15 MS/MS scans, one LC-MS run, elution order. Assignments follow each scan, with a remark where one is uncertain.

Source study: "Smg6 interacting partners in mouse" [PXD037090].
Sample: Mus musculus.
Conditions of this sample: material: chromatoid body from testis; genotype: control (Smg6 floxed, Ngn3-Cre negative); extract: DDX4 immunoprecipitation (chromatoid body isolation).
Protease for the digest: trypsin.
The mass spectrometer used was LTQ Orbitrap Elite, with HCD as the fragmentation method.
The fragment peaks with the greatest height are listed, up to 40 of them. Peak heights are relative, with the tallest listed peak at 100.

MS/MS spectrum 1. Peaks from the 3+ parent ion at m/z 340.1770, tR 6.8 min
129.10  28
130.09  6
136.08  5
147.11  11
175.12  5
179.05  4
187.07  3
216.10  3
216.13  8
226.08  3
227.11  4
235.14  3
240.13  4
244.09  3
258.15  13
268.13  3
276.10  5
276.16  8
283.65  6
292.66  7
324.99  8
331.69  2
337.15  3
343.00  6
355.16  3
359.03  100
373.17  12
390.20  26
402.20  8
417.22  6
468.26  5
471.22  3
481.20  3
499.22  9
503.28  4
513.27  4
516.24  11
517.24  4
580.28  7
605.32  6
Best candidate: SKGENINEK
Certainty: firm, 99%
Close rivals: none in contention
Mass error: +0.1 ppm
Intensity explained: 40%
Order taken from the database: S1-K2, G3-E4
Fragment ions:
129.10	y1-H2O
390.20	y3
258.15	y2-H2O
373.17	y3-NH3
516.24	b5
147.11	y1
499.22	b5-NH3
276.16	y2
402.20	b4
216.13	b2
130.09	y1-NH3
503.28	y4
471.22	int ENIN

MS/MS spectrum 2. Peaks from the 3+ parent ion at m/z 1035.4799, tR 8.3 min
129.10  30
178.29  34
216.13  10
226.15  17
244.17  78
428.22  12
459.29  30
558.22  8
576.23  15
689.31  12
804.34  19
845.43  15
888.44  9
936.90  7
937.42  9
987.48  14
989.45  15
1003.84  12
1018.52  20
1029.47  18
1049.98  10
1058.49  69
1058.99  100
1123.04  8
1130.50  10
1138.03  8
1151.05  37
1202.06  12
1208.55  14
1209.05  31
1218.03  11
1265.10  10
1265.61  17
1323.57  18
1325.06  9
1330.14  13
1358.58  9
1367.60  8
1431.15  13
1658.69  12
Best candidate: SGSSQELDGKPSASPQERSESDSSPDSKPK
Certainty: good, 90%
Close rivals: none in contention
Mass error: +0.0 ppm
Intensity explained: 77%
Order taken from the database: S1-E6, G9-K10, P11-E20, S21-D22, S23-D26, S27-K28, P29-K30
Fragment ions:
1058.99	y20++ M+1
244.17	y2
1058.49	y20++
1151.05	y22++
1209.05	y23++ M+1
129.10	y1-H2O
459.29	y4
804.34	b8
1323.57	b26++
1029.47	b20++
226.15	y2-H2O
1265.61	y24++ M+1
845.43	y8
576.23	b6
989.45	b10
1208.55	y23++
1431.15	b28++
428.22	int PDSK
689.31	b7
1049.98	y20-NH3++
216.13	int SK
1265.10	y24++
1130.50	b22++
1358.58	b27-NH3++
558.22	b6-H2O

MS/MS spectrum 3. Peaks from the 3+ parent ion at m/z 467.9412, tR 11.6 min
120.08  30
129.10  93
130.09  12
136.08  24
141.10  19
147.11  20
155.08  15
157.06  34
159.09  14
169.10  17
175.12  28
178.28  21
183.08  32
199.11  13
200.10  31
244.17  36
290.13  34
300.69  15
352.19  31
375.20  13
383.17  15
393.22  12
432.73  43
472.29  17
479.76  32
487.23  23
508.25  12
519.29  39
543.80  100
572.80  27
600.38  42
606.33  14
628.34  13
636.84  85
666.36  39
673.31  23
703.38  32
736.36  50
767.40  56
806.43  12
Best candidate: KVKLETPNTFPK
Certainty: good, 90%
Close rivals: none in contention
Mass error: -0.7 ppm
Intensity explained: 22%
Order taken from the database: K1-T6, N8-F10
Fragment ions:
129.10	y1-H2O
244.17	y2
703.38	y6
352.19	y6++
120.08	immonium F
147.11	y1
606.33	y5
130.09	y1-NH3

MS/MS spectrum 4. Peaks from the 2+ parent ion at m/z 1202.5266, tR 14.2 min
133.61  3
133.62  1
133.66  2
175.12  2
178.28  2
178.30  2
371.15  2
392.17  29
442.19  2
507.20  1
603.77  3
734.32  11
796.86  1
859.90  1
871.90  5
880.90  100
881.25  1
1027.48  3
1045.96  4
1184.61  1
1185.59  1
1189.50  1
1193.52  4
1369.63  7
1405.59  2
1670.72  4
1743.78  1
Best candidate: [Acetyl]-AAEGASDPAGLSEGSGRDGAVDGC[Carbamidomethyl]R
Certainty: good, 90%
Close rivals: none in contention
Mass error: +1.2 ppm
Intensity explained: 87%
Order taken from the database: A1-E3, S6-D7, P8-A9, G10-E13, G14-D18, G19-V21, G23-C24
Fragment ions:
880.90	y18++
392.17	y3
734.32	y7
871.90	y18-H2O++
1193.52	precursor-H2O++
1045.96	y22++
1670.72	b18
603.77	y12++
175.12	y1
371.15	b4
442.19	b5
796.86	y16++
507.20	y4
1743.78	y18-NH3
1189.50	y12-NH3

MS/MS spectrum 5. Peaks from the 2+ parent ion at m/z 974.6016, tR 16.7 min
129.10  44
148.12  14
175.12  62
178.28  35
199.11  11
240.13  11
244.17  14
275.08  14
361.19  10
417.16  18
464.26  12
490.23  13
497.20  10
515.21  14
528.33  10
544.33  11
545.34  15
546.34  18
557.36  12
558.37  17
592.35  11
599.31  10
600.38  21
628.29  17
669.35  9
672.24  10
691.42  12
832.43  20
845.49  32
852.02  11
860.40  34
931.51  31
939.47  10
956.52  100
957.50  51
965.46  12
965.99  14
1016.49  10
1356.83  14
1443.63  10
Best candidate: LNVHKVTVLTLQDKIVK
Certainty: good, 90%
Close rivals: none in contention
Mass error: +0.3 ppm
Intensity explained: 14%
Order taken from the database: L1-H4, T7-I15, V16-K17
Fragment ions:
129.10	y1-H2O
1356.83	y12
691.42	b6
464.26	b4
592.35	b5
852.02	b15++
544.33	b10-H2O++

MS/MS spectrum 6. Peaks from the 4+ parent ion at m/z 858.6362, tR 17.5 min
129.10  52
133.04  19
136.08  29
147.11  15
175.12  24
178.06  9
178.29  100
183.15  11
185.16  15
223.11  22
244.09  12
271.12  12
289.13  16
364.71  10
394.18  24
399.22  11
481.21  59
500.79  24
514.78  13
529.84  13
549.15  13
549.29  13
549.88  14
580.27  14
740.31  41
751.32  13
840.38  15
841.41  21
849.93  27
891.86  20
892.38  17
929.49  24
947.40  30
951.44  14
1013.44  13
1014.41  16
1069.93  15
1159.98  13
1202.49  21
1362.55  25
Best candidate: C[Carbamidomethyl]KKPITSGGVSYQDQPWHSEC[Carbamidomethyl]FVC[Carbamidomethyl]VSC[Carbamidomethyl]SK
Certainty: good, 90%
Close rivals: none in contention
Mass error: -1.3 ppm
Intensity explained: 56%
Order taken from the database: C1-K2, K3-T6, S7-G9, S11-Q15, P16-H18, S19-V23, C27-S28
Fragment ions:
481.21	y4
129.10	y1-H2O
740.31	y6
947.40	y15-NH3++
136.08	immonium Y
1362.55	y11
394.18	y3
929.49	b9
1202.49	y19++
891.86	y14++
133.04	a1
289.13	b2
147.11	y1
580.27	y5
951.44	b24+++
1013.44	b26+++
549.29	b11-H2O++
514.78	b10++
271.12	b2-H2O
244.09	int QD
399.22	b3-H2O
364.71	b6++

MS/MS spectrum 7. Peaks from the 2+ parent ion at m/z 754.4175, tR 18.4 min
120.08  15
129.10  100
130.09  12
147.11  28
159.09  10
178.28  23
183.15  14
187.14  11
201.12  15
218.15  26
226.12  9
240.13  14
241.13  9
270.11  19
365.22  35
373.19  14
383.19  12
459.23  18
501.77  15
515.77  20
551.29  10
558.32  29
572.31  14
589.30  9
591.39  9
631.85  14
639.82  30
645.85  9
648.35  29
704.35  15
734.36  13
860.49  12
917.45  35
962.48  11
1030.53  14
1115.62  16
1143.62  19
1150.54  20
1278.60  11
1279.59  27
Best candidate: TRDFKPGDLIFAK
Certainty: firm, 99%
Close rivals: none in contention
Mass error: +0.7 ppm
Intensity explained: 63%
Order taken from the database: T1-D3, F4-K5, P6-D8
Fragment ions:
129.10	y1-H2O
917.45	b8
365.22	y3
648.35	b5
147.11	y1
218.15	y2
515.77	b9++
1143.62	b10
270.11	int PGD
459.23	b8++
1115.62	a10
201.12	y2-NH3
120.08	immonium F
572.31	b10++
373.19	b3
1030.53	b9
383.19	int PGDL
860.49	y8
130.09	y1-NH3
591.39	y5
241.13	b2-NH3
645.85	b11++

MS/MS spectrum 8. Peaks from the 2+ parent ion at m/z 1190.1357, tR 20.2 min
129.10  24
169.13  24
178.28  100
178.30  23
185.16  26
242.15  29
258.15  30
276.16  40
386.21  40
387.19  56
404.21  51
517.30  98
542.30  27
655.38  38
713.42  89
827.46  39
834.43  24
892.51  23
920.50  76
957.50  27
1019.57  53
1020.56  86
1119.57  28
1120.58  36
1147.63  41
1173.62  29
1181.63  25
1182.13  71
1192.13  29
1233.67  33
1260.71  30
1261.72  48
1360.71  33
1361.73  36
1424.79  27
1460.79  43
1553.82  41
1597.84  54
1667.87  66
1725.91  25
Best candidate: VLQSNIQHVQLYENPVLQEK
Certainty: firm, 99%
Close rivals: none in contention
Mass error: -1.1 ppm
Intensity explained: 55%
Order taken from the database: V1-N5, Q7-H8, Y12-E13, P15-V16, E19-K20
Fragment ions:
517.30	y4
713.42	y6
920.50	b8
387.19	y3-NH3
1019.57	b9
404.21	y3
1147.63	b10
386.21	y3-H2O
276.16	y2
827.46	y7
655.38	b6
1361.73	y11 M+1
1120.58	y9 M+1
1360.71	y11
1260.71	b11
258.15	y2-H2O
242.15	int LQ
1119.57	y9
542.30	b5
185.16	a2
1181.63	precursor-NH3++
129.10	y1-H2O

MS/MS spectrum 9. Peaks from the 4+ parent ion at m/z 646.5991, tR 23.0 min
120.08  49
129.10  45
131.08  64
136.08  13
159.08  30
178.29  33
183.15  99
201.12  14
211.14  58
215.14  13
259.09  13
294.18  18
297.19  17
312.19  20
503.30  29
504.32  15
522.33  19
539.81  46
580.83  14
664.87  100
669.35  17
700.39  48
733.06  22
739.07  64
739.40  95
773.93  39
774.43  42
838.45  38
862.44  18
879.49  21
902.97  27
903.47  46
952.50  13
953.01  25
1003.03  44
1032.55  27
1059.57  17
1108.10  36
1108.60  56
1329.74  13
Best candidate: SAPLPLTVEEFAPAKGITEEPMKK
Certainty: firm, 99%
Close rivals: none in contention
Mass error: +0.3 ppm
Intensity explained: 87%
Order taken from the database: S1-A2, P3-L4, P13-A14, G16-I17, T18-E20, P21-K24
Fragment ions:
664.87	y12++
183.15	int PL-CO
739.40	y20+++ M+1
739.07	y20+++
131.08	a2
211.14	int PL
1108.60	y20++ M+1
120.08	immonium F
700.39	y13++
903.47	y16++ M+1
129.10	y1-H2O
1003.03	y18++
774.43	y14++ M+1
773.93	y14++
838.45	y15++
1108.10	y20++
159.08	b2
503.30	y4
902.97	y16++
1032.55	y9
953.01	y17++ M+1
312.19	int PLT
862.44	y7
294.18	int PLT-H2O
297.19	int PAK
1059.57	y19++
669.35	int PLTVEE
580.83	y10++
201.12	int TV
952.50	y17++
259.09	int EE
215.14	int LT

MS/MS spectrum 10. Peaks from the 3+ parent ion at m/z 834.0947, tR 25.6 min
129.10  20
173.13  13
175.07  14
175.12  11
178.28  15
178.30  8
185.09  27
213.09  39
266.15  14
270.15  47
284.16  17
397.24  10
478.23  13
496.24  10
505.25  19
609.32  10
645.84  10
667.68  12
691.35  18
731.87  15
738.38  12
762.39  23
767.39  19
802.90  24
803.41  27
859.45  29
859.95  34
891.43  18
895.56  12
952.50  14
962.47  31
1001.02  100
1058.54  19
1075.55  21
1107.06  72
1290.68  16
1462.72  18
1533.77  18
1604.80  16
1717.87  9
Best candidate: SSLPDPSVLAAGDSKLAEASVGWSR
Certainty: firm, 99%
Close rivals: none in contention
Mass error: +0.7 ppm
Intensity explained: 88%
Order taken from the database: S7-V8, G12-D13, S14-K15, S20-V21, G22-S24
Fragment ions:
1001.02	y20++
1107.06	y22++
270.15	b3-H2O
213.09	int PD
859.95	y17++ M+1
962.47	y9
859.45	y17++
803.41	y16++ M+1
185.09	int PS
802.90	y16++
762.39	y7
1075.55	y10
767.39	y15++
1058.54	y21++
505.25	y4
1462.72	y14
891.43	y8
691.35	y6
1533.77	y15
284.16	int PSV
1604.80	y16
1290.68	y12
731.87	y14++
952.50	y19++
175.07	b2
266.15	int PSV-H2O
738.38	y22+++
175.12	y1
645.84	y12++
496.24	int PDPSV
397.24	int PSVL
609.32	int PDPSVL

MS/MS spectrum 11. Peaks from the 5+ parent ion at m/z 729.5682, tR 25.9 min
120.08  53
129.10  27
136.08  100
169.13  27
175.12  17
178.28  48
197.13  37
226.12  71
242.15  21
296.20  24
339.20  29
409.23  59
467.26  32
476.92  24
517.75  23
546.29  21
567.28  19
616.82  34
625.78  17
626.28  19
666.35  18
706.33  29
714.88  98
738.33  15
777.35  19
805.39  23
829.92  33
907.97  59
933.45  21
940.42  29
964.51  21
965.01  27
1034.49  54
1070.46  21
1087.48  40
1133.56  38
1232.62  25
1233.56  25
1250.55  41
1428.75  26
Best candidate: QEHPGLDYFYPQLQLGVTEPVVVTQVC[Carbamidomethyl]HPHR
Certainty: firm, 99%
Close rivals: none in contention
Mass error: +0.1 ppm
Intensity explained: 91%
Order taken from the database: Q1-D7, P11-Q12, L13-Q14, G16-V17, T18-E19, P29-H30
Fragment ions:
136.08	immonium Y
714.88	y12++
226.12	int PQ
409.23	y3
907.97	y16++
1034.49	y8
120.08	immonium F
1250.55	b10
1087.48	b9
1133.56	y9
197.13	int PV
616.82	y10++
829.92	y14++
467.26	int PQLQ
706.33	y5
940.42	b8
339.20	int PQL
965.01	y17++ M+1
169.13	int PV-CO
1428.75	y12
296.20	int PVV
476.92	y12+++
805.39	y6
517.75	y8++
1070.46	b9-NH3
964.51	y17++
242.15	int QL
933.45	y7
546.29	y4
626.28	b10++ M+1
777.35	b7
567.28	y9++
666.35	y11++
175.12	y1
625.78	b10++
738.33	b12++

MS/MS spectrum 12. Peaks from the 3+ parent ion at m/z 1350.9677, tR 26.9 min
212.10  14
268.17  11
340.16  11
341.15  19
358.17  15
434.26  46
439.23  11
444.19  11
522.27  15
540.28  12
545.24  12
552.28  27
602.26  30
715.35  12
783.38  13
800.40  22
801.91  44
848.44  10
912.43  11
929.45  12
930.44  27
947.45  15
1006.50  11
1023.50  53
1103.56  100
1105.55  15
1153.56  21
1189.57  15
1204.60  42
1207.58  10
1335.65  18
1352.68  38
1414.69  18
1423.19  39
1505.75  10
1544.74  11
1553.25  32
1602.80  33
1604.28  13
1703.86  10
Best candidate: [Gln->pyro-Glu]-QTQFGGLNTP[Oxidation]YPGGLNTPYPGGMTPGLMTPGTGELDMRK
Certainty: fair, 70%
Close rivals: [Gln->pyro-Glu]-QTQFGGLNTPYP[Oxidation]GGLNTPYPGGMTPGLMTPGTGELDMRK (speculative, 20%)
Fragment ions (top candidate):
1103.56	y10
1023.50	y20++
434.26	y3
801.91	y15++
1204.60	y11
1423.19	y28++
1602.80	y15
602.26	b6
930.44	b9
552.28	y10++
1153.56	y22++
341.15	b3
1335.65	y12
1414.69	y28-NH3++
212.10	int PGG
545.24	b5
715.35	b7
540.28	int PGGLNT
268.17	int PGL
444.19	int PGGMT
1006.50	y9
439.23	int PGGLN
912.43	b9-H2O
1703.86	y16
848.44	y7
1505.75	y14

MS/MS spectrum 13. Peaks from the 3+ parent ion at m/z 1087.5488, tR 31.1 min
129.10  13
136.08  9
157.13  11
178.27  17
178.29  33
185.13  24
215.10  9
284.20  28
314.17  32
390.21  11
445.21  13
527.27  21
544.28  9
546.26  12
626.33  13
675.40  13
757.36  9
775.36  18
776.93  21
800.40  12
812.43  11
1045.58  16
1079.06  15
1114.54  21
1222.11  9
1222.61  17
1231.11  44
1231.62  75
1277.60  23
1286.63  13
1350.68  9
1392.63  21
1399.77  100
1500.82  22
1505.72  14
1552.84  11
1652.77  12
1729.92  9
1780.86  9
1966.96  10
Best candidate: ALVMEQQPNGLLSVQFIDYGNMSVVHTNR
Certainty: firm, 99%
Close rivals: none in contention
Mass error: +3.9 ppm
Intensity explained: 54%
Order taken from the database: A1-L2, M4-E5, P8-L12, S13-V14, G20-M22, S23-V24, T27-R29
Fragment ions:
1231.62	y22++ M+1
1231.11	y22++
284.20	b3
185.13	b2
1277.60	y11
1392.63	y12
527.27	y4
1114.54	y10
1222.61	y22-NH3++
1505.72	y13
1286.63	y23-NH3++
626.33	y5
800.40	b7
1652.77	y14
812.43	y7
390.21	y3
157.13	a2
1966.96	y17
544.28	b5
1350.68	y24-NH3++
1780.86	y15
136.08	immonium Y
1222.11	y22-H2O++

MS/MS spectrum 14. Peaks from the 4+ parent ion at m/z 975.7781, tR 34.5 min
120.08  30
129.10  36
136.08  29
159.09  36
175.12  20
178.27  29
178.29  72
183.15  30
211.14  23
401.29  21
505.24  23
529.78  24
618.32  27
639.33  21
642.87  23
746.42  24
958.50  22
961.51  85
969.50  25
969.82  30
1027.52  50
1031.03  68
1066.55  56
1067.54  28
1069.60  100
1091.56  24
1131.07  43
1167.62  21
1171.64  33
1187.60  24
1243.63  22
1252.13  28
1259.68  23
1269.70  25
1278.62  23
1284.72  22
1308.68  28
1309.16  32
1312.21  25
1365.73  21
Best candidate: SREIFLSQPILLELEAPLKIC[Carbamidomethyl]GDIHGQYYDLLR
Certainty: good, 90%
Close rivals: none in contention
Mass error: +4.6 ppm
Intensity explained: 55%
Order taken from the database: S1-L6, S7-Q8, P17-D23, I24-H25, G26-D30
Fragment ions:
961.51	b8
1031.03	y17++
1066.55	y18++
1027.52	y8
1131.07	y19++
1171.64	b10
120.08	immonium F
183.15	int PI-CO
136.08	immonium Y
1308.68	y22++
1252.13	y21++
1312.21	b23++
1187.60	y20++
746.42	b6
529.78	b9++
642.87	b11++
211.14	int PI
1284.72	b11
1243.63	y21-NH3++
401.29	y3
639.33	y10++
175.12	y1

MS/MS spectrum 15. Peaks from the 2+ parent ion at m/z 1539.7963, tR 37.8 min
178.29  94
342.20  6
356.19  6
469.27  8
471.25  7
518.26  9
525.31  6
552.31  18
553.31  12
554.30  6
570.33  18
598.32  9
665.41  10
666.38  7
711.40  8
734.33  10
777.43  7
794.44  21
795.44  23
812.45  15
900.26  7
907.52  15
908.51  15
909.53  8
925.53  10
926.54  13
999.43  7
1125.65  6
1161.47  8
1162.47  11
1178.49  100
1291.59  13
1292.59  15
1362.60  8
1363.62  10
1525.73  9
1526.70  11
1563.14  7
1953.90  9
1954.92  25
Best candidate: TIAANVLEIISPALFYAIPSEMSENQEK
Certainty: good, 90%
Close rivals: none in contention
Mass error: +4.9 ppm
Intensity explained: 58%
Order taken from the database: T1-N5, L7-E8, I10-S11, P12-A17, P19-M22, S23-E24, N25-K28
Fragment ions:
1178.49	y10
795.44	b8-NH3
794.44	b8-H2O
552.31	b6-H2O
570.33	b6
907.52	b9-H2O
812.45	b8
908.51	b9-NH3
1292.59	y11 M+1
1291.59	y11
1162.47	y10-NH3 M+1
665.41	b7-H2O
734.33	y6
925.53	b9
518.26	y4
1953.90	y17
1161.47	y10-NH3
666.38	b7-NH3
471.25	b5
342.20	int VLE
1125.65	b11
356.19	int AANV